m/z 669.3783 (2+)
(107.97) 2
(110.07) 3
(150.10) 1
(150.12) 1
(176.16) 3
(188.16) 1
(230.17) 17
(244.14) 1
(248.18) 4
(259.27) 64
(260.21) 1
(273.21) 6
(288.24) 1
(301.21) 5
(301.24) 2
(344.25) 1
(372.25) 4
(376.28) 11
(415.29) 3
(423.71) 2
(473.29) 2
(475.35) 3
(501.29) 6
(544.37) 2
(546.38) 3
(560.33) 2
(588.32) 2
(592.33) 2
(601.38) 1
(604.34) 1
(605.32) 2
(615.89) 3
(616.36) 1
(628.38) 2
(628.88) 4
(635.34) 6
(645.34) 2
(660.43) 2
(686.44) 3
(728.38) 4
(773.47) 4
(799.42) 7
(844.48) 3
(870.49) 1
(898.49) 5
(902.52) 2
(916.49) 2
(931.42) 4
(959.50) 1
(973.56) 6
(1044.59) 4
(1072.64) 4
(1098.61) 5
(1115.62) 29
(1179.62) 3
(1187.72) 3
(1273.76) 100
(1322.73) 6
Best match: [TMT6plex]-AAESGM[Oxidation]AVK[TMT6plex]
Estimated confidence: high
PTMs: a TMT 6/10/11-plex tag on the N-terminus, oxidation on M6 and a TMT 6/10/11-plex tag on K9 | Precursor mass error: -0.4 ppm | Backbone bonds with an ion: 8 of 8 | Observed mass: 1336.742 Da
Explained peaks:
mz,ion
230.17,cleaved tag
273.21,a1
301.21,b1
344.25,a2
372.25,b2
376.28,y1
473.29,a3
475.35,y2
501.29,b3
546.38,y3
560.33,a4
588.32,b4
645.34,b5
686.44,y5-CH4SO
728.38,b6-CH4SO
773.47,y6-CH4SO
799.42,b7-CH4SO
898.49,b8-CH4SO
902.52,y7-CH4SO
973.56,y8-CH4SO

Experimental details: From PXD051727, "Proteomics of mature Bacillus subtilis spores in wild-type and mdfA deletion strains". Taxonomy: Bacillus subtilis PY79. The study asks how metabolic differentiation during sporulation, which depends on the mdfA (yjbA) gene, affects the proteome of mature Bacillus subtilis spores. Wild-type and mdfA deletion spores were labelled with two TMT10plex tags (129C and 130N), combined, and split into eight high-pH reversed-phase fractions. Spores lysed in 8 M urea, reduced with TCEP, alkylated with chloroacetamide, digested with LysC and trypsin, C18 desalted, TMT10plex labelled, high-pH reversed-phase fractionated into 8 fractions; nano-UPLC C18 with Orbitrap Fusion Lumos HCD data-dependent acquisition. Experimental condition: strain: PY79; material: mature spores; extract: high pH reversed-phase peptide fraction; fraction: 4. Digestion protease: trypsin.